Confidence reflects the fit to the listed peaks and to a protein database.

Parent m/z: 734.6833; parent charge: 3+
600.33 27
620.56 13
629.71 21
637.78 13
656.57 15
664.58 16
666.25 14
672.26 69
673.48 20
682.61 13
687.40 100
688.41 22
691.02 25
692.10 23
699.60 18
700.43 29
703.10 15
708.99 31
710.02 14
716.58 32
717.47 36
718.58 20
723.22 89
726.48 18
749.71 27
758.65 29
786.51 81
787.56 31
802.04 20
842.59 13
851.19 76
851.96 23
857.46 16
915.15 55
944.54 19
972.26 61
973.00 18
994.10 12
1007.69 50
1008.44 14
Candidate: STANQENNARGDSAVSPDQLK, probability 99%
Modifications: none
Mass error: -1.3 ppm
Matched intensity: 57%
Backbone bonds with an ion: 8 of 20
Order not fixed by the main ion series: S1-T2, A3-N4, E6-D12, P17-K21
Annotation: 600.33 [y5]; 687.40 [y6 +S]; 786.51 [y7 +V]; 857.46 [y8 +A]; 944.54 [y9 +S]; 851.19 [y16²⁺]; 915.15 [y17²⁺ +Q]; 1007.69 [y19²⁺ +AN]; 629.71 [b12²⁺]; 708.99 [b14²⁺ +SA]; 758.65 [b15²⁺ +V]; 802.04 [b16²⁺ +S]; 672.26 [y13²⁺ or y19³⁺]; 972.26 [y18²⁺ or b19²⁺]; 688.41 [y6 13C]; 787.56 [y7 13C]

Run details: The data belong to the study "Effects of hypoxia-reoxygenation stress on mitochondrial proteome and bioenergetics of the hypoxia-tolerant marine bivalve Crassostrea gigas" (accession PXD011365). The sample material stems from Magallana gigas. Sample details: material: gill mitochondria; extract: phosphoprotein-enriched mitochondrial proteins. Protein cleavage by trypsin. Fragment tolerance: 0.5 m/z.